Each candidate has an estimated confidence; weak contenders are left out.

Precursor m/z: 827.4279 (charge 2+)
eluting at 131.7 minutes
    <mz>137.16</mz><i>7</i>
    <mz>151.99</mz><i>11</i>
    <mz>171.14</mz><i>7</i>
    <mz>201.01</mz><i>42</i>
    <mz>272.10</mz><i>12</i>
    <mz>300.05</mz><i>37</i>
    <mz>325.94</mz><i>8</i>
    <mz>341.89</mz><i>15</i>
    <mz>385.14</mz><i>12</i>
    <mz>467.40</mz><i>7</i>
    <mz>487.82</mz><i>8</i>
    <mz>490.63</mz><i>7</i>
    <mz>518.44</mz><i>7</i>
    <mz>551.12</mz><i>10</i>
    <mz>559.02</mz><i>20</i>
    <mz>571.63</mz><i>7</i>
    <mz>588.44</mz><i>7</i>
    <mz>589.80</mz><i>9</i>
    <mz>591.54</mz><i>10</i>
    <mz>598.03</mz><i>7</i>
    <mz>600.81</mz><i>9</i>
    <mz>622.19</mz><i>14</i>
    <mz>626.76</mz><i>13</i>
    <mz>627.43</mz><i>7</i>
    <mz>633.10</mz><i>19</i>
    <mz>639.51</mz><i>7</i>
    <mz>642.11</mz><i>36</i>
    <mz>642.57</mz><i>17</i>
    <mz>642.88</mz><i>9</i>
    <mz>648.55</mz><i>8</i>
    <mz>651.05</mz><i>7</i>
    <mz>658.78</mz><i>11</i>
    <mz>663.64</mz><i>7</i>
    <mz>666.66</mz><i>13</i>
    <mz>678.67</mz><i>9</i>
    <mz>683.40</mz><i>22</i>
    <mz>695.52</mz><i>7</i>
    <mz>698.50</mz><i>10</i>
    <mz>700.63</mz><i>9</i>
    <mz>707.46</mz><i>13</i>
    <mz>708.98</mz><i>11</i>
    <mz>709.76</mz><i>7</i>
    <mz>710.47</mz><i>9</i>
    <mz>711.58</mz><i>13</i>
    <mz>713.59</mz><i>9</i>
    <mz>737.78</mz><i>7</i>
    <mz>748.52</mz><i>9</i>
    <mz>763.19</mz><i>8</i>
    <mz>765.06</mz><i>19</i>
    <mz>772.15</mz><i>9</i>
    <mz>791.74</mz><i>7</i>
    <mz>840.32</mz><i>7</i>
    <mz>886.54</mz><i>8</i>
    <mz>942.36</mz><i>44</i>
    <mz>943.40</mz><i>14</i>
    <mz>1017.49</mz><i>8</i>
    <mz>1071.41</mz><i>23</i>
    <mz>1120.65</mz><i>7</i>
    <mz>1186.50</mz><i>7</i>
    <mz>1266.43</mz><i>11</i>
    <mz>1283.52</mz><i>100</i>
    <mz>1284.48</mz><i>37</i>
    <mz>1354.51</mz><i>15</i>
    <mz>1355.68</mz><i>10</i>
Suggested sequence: AEVAPDEPFAELLPR
P(correct): 0.99
Also possible: none
PTMs: none
Molecular formula: C75H116N18O24
Calculated monoisotopic mass: 1652.8410 Da
Mass error: +0.2 ppm
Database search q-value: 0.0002
Fragment ions:
272.10: y2
385.14: y3
627.43: y5
698.50: y6
942.36: y8
1071.41: y9
1186.50: y10
1283.52: y11
642.11: y11 2+
1354.51: y12
791.74: y14 2+
201.01: b2
300.05: b3
1266.43: y11-NH3
943.40: y8 isotope
1284.48: y11 isotope
1355.68: y12 isotope

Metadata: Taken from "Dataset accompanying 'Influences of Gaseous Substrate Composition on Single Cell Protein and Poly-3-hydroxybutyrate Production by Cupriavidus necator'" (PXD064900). The sample comes from Cupriavidus necator H16. Cupriavidus necator was grown in bioreactors on different H2:CO2 gas ratios (1:1, 3:1, 8:1) to study single cell protein and PHB production. Cell pellets were sampled on days 0, 1 and 7 for label-free proteomics to compare protein expression across gas ratios and time. Experimental condition: strain: H16 (ATCC 17699); material: cell pellet; medium: defined minimal medium DSM 55 modified. Enzyme used for proteolysis: trypsin. The data come from Orbitrap Fusion Lumos. MS2 resolution: low (0.5 m/z tolerance).